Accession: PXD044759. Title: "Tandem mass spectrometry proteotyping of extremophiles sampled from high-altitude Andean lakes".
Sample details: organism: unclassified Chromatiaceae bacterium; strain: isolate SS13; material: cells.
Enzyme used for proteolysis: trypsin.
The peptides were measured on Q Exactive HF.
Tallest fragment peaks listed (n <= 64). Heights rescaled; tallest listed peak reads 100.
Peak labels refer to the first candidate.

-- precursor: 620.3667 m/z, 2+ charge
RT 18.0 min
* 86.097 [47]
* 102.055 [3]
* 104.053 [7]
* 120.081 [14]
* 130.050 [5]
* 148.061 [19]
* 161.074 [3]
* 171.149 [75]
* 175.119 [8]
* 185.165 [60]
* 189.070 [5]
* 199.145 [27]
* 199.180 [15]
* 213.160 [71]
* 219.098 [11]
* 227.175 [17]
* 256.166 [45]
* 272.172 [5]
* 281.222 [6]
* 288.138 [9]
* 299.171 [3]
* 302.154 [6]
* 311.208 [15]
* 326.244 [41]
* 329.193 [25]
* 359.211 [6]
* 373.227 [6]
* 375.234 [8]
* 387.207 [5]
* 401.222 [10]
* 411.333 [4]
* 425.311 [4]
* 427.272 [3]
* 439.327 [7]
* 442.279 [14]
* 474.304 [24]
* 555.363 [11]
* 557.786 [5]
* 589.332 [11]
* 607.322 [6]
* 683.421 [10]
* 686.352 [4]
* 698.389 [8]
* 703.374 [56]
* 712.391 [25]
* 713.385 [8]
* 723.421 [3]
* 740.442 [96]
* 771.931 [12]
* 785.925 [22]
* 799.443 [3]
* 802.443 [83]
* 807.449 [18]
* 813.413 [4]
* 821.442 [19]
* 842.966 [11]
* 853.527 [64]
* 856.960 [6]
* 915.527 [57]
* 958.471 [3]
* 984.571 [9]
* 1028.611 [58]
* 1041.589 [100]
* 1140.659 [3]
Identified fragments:
175.119 → y1 +R
272.172 → y2 +P
329.193 → y3 +G
442.279 → y4 +L
555.363 → y5 +I
683.421 → y6 +Q
740.442 → y7 +G
853.527 → y8 +L
984.571 → y9 +M
1041.589 → y10 +G
1140.659 → y11 +V
199.145 → b2 +VV
256.166 → b3 +G
387.207 → b4 +M
723.421 → y7-NH3
171.149 → a2
359.211 → a4
161.074 → int(GM-CO)
189.070 → int(GM)
199.180 → int(IL-CO)
227.175 → int(IL)
288.138 → int(VGM)
299.171 → int(LGQ)
302.154 → int(GML)
401.222 → int(VGML)
86.097 → imm(L/I)
104.053 → imm(M)
Best hit: VVGMLGQILGPR
Est. probability: 0.99
Calculated mass: 1238.7169 Da
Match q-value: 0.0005
Measured neutral mass: 1238.719 Da
Order taken from the database: none